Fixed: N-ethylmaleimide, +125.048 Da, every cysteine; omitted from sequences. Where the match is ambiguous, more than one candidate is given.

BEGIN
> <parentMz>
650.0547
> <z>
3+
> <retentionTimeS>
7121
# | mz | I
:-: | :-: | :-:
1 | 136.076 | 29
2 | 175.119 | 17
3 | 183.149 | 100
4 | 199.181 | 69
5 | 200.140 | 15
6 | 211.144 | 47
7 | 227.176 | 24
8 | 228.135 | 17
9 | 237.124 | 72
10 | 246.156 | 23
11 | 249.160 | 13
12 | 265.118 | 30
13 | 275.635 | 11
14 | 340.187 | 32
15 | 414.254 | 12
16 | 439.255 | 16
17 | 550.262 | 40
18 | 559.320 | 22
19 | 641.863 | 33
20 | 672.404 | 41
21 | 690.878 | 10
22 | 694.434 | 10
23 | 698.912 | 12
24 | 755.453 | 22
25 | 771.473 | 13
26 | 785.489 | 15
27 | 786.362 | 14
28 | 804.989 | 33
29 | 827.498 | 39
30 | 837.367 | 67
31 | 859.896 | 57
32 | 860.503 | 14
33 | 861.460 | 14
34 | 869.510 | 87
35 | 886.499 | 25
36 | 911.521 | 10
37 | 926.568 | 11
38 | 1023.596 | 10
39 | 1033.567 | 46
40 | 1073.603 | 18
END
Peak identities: 183.149 -> a2; 211.144 -> b2; 340.187 -> b3; 414.254 -> y7²⁺; 439.255 -> b4; 698.912 -> y12²⁺; 755.453 -> y13²⁺; 804.989 -> y14²⁺; 827.498 -> y7; 860.503 -> y15-H2O²⁺; 869.510 -> y15²⁺; 926.568 -> y8
Possible identities:
1) [Delta:H(2)C(2)]-ALEVLDQVKVPVEINKK 30%
2) something else 70%

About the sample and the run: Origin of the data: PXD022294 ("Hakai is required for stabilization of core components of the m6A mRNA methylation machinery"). Species: Drosophila melanogaster. Sample details: strain: S2R+; material: cells; silac mix: Hakai knockdown (heavy) vs lacZ control knockdown (light), forward. Cleaved with trypsin. Acquisition details: instrument Q Exactive Plus, fragmentation HCD.